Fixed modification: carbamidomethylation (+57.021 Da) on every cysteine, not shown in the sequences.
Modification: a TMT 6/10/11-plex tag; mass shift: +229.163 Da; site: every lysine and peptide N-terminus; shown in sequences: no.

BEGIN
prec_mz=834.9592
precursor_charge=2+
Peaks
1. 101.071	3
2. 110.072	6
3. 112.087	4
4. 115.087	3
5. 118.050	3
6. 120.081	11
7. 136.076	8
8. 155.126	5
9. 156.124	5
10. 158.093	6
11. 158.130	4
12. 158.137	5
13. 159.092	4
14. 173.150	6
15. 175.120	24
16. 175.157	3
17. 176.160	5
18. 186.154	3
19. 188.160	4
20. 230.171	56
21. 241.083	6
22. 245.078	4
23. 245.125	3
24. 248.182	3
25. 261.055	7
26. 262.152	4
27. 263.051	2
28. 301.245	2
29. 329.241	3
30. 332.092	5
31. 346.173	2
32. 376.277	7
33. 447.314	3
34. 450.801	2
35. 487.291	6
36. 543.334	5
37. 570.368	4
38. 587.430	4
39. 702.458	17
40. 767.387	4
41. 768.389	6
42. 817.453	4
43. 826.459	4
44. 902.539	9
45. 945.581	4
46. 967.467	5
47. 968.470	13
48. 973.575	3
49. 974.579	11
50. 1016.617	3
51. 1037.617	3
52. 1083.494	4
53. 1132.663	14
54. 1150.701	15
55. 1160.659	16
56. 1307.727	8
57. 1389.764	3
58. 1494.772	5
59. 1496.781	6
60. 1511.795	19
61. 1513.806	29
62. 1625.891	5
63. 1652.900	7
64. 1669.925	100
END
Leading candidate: KDAEAWFTSR
Estimated confidence: 0.99
Lower-ranked matches: none in contention
Monoisotopic mass: 1667.9037 Da
Error: +0.1 ppm
Cleavages seen: 6 of 9
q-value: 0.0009
Species: Homo sapiens
Precursor neutral mass: 1667.904 Da
Matched peaks: 112.09 -> imm. R-NH3; 120.08 -> imm. F; 158.09 -> y1-NH3; 159.09 -> imm. W; 175.12 -> y1; 230.17 -> whole tag; 245.13 -> y2-NH3; 262.15 -> y2; 346.17 -> y3-NH3; 487.29 -> b5++; 587.43 -> b1; 702.46 -> b2; 767.39 -> y6; 902.54 -> b4; 945.58 -> a5; 967.47 -> y8; 973.58 -> b5; 1389.76 -> b8-H2O

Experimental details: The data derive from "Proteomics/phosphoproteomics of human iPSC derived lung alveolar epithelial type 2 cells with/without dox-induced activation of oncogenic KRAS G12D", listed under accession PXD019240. The analysed material came from Homo sapiens. Recorded for this sample: strain: iPSC line with NKX2-1 GFP and SFTPC tdTomato reporters; material: iPSC-derived alveolar epithelial type 2 cells; genotype: doxycycline-inducible KRAS G12D in AAVS1; extract: whole proteome; tmt mix: doxycycline vs vehicle. The enzyme used for digestion was trypsin. Source instrument: Q Exactive HF-X. Note that fragments of known charge are reported as if singly charged.